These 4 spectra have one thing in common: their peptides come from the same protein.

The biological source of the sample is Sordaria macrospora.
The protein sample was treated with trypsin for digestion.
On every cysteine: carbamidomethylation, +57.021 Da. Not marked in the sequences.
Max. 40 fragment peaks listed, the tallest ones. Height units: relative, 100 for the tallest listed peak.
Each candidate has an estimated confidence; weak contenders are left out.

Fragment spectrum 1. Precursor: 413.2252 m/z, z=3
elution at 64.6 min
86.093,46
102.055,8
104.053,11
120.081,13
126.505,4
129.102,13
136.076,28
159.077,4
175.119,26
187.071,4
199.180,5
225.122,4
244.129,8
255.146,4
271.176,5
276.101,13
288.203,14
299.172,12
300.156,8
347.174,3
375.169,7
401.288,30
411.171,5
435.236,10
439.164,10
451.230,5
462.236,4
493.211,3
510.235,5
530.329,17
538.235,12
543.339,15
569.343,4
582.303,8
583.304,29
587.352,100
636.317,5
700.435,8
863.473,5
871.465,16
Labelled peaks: y1 +R 175.119, y2 +L 288.203, y3 +I 401.288, y4 +E 530.329, y5 +G 587.352, y6 +L 700.435, b3 +VSG 244.129, b4 +M 375.169, b5 +Y 538.235, y2-NH3 271.176, y5-H2O 569.343, a4 347.174, a5 510.235, internal GE-CO 159.077, internal GE 187.071, internal SGM 276.101, internal LGE 300.156, internal SGMY 439.164, immonium E 102.055, immonium M 104.053, immonium Y 136.076
Candidate sequences:
1. VSGMYLGEILR	99%

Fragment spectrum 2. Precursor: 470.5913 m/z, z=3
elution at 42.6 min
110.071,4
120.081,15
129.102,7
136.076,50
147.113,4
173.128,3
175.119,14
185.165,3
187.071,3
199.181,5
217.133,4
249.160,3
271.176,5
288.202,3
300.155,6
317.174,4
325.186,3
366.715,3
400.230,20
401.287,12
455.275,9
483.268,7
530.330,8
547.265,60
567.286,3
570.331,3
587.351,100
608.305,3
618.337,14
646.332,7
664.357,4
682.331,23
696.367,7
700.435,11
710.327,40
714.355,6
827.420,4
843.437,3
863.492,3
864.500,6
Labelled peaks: y1 +R 175.119, y2 +L 288.202, y3 +I 401.287, y4 +E 530.330, y5 +G 587.351, y6 +L 700.435, y7 +Y 863.492, b4 400.230, b5 +M[+15.9949] 547.265, b6 +Y 710.327, y2-NH3 271.176, b2-NH3(2+) 120.081, b5-CH4SO 483.268, b6-CH4SO 646.332, a6 682.331, internal GE 187.071, internal LGE 300.155, immonium Y 136.076
Candidate sequences:
1. RVSGM[+15.9949]YLGEILR	99%

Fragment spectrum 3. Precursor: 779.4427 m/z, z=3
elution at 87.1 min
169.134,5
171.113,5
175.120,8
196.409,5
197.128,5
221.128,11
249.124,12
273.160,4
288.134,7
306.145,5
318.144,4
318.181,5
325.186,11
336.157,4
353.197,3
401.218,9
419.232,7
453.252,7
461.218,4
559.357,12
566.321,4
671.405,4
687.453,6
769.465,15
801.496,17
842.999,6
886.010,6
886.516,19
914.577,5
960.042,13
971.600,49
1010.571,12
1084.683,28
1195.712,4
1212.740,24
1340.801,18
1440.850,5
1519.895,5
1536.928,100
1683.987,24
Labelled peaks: y1 +R 175.120, y5 559.357, y6 +K 687.453, y7 +N 801.496, y8 +I 914.577, y9 +G 971.600, y10 +L 1084.683, y11 +Q 1212.740, y12 +Q 1340.801, y14 +PV 1536.928, y15 +F 1683.987, y16(2+) +S 886.010, b2 +LG 171.113, b3 +F 318.181, b4 +T 419.232, y11-NH3 1195.712, y14-NH3 1519.895, b4-H2O 401.218, internal PV-CO 169.134, internal PV 197.128, internal FT-CO 221.128, internal FT 249.124, internal GFT-H2O 288.134, internal GFT 306.145, internal TFS-H2O 318.144, internal PVQ 325.186, internal TFS 336.157
Candidate sequences:
1. LGFTFSFPVQQLGINKGTLIR	99%

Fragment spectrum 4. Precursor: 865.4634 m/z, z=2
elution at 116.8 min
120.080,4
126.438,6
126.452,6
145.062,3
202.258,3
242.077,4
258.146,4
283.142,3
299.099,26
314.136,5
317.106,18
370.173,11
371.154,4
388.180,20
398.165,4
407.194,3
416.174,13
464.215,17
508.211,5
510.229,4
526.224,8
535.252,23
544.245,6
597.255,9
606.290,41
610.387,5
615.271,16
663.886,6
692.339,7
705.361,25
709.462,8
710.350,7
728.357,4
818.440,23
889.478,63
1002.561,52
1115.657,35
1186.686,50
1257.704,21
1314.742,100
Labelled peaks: y3 +MEK 407.194, y4 +G 464.215, y5 +A 535.252, y6 +A 606.290, y7 +V 705.361, y8 +L 818.440, y9 +A 889.478, y10 +I 1002.561, y11 +L 1115.657, y12 +A 1186.686, y13 +A 1257.704, y14 +G 1314.742, b4 317.106, b5 +V 416.174, b8 +GAA 615.271, b9 +L 728.357, y2-H2O 258.146, b3-H2O 242.077, b4-H2O 299.099, b5-H2O 398.165, b7-H2O 526.224, b8-H2O 597.255, b9-H2O 710.350, a2 145.062, a5 388.180
Candidate sequences:
1. DGSGVGAALIALVAAGMEK	99%

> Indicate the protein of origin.
glucokinase (SMACR_01265, A0A8S8ZXR2).

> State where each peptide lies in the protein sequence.
LGFTFSFPVQQLGINKGTLIR (352-372), RVSGMYLGEILR (504-515), VSGMYLGEILR (505-515), DGSGVGAALIALVAAGMEK (681-699).

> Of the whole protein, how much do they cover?
Residues covered: 52; residues in the protein: 735; coverage: 7%.